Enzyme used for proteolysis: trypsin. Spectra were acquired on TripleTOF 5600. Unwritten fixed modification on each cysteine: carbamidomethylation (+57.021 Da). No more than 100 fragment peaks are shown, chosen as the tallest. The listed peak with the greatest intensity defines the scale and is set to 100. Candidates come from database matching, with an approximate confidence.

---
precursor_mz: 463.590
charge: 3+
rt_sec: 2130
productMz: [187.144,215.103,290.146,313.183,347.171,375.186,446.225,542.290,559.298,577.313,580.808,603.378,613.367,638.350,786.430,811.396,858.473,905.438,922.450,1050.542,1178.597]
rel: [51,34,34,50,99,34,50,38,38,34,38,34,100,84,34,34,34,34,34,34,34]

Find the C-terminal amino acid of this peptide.
Arginine, i.e. R.

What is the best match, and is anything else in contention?
LPQKFDTLVGDR
Confidence: 0.99
Other candidates: none

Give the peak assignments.
215.10 → y4-NH3²⁺
290.15 → y2
347.17 → y3
446.23 → y4
542.29 → y5-NH3
580.81 → y10-H2O²⁺
638.35 → y11²⁺
905.44 → y8-NH3
922.45 → y8
1050.54 → y9
1178.60 → y10